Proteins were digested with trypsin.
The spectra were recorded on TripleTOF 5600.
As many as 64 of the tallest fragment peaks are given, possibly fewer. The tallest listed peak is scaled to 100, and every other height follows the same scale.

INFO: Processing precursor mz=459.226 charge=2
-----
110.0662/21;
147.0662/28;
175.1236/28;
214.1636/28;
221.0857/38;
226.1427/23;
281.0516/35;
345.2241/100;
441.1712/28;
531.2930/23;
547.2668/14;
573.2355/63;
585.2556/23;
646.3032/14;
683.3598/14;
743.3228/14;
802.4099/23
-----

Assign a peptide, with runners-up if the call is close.
- DRDADLGR [0.99]

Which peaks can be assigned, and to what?
y1 175.1236, b4-17(2+) 221.0857, y3 345.2241, b4-17 441.1712, y5 531.2930, b5 573.2355, y6 646.3032, b7 743.3228, y7 802.4099